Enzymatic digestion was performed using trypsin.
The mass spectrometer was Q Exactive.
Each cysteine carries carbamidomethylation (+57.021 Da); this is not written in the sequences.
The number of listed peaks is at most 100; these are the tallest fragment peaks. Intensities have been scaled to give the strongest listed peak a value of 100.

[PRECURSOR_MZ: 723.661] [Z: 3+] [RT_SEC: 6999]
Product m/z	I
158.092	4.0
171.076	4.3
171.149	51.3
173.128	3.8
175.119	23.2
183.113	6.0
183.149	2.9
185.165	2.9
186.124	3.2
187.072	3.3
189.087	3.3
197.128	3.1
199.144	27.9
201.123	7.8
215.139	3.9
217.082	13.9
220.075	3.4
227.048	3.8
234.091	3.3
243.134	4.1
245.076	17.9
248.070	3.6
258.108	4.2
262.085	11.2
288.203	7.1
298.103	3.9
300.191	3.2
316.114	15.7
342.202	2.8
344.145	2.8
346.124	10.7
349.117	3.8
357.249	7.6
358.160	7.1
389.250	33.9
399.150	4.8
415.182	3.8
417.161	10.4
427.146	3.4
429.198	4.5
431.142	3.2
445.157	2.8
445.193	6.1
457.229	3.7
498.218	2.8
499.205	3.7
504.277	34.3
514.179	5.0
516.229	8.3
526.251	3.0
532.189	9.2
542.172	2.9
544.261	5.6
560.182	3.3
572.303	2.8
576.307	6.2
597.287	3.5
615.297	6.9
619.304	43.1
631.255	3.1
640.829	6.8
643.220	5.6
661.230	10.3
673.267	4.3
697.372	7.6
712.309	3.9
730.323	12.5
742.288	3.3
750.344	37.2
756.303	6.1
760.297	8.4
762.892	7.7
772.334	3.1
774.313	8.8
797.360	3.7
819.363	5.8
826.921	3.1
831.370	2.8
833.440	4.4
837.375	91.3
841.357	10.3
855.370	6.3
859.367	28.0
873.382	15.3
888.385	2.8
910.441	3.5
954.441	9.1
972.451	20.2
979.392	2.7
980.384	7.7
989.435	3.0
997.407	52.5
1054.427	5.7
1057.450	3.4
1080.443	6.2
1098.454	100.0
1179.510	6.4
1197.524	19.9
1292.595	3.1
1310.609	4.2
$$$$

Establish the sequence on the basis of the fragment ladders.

The 3+ precursor at m/z 723.661 corresponds to a neutral mass of 2167.961 Da.

y series, read from the C-terminus, beginning at water plus a proton (19.018):
y1 175.119: +156.101 = R
y2 288.203: +113.084 = L/I
y3 389.250: +101.047 = T
y4 504.277: +115.027 = D
y5 619.304: +115.027 = D
y6 750.344: +131.040 = M
y7 837.375: +87.031 = S
y8 997.407: +160.032 = C(+57.02)
y9 1098.454: +101.047 = T
y10 1197.524: +99.070 = V
y11 1310.609: +113.085 = L/I
Intact peptide (MH+) less the final y ion: 858.36 = residues not identified by this step

b series, N-terminal end first, starting from the mass of a proton (1.007):
b2 199.144: +198.137 = tentatively V + V
b3 300.191: +101.047 = T
b5 544.261: +244.070 = possibly D + E, or M(+15.99) + P
b6 615.297: +71.036 = A
b7 730.323: +115.026 = D
b8 859.367: +129.044 = E
b9 972.451: +113.084 = L/I

Sequence with mass gaps: [198.137 Da]T[244.070 Da]ADELVTCSMDDTLR. Leu and Ile weigh the same, so both are written L.

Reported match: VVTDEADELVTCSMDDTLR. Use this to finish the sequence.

198.137: VV, 198.137 by calculation
244.070: DE, 244.070 by calculation
The peptide's calculated mass is 2167.961 Da.

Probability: 0.99
Annotation: 158.09: y1-NH3, 171.15: a2, 173.13: internal VT-CO, 175.12: y1, 183.11: internal VT-H2O, 186.12: y3-H2O^2, 187.07: internal AD, 189.09: internal TD-CO, 197.13: internal TL-H2O, 199.14: b2, 201.12: internal VT, 215.14: internal TL, 217.08: internal TD, 220.08: internal CS-CO, 234.09: internal TC-CO, 243.13: internal EL, 245.08: internal DE, 248.07: internal CS, 262.09: internal TC, 288.20: y2, 298.10: internal DEA-H2O, 300.19: b3, 316.11: internal DEA, 342.20: internal ELV, 346.12: internal TDE, 349.12: internal TCS, 358.16: internal DEL, 389.25: y3, 417.16: internal TDEA, 429.20: internal ADEL, 431.14: internal DEAD, 445.16: internal EADE, 445.19: internal VTDE, 457.23: internal DELV, 499.21: y8^2, 504.28: y4, 526.25: b5-H2O, 544.26: b5, 597.29: b6-H2O, 615.30: b6, 619.30: y5, 712.31: b7-H2O, 730.32: b7, 750.34: y6, 819.36: y7-H2O, 831.37: a8, 837.38: y7, 841.36: b8-H2O, 859.37: b8, 954.44: b9-H2O, 972.45: b9, 979.39: y8-H2O, 980.38: y8-NH3, 997.41: y8, 1080.44: y9-H2O, 1098.45: y9, 1179.51: y10-H2O, 1197.52: y10, 1292.60: y11-H2O, 1310.61: y11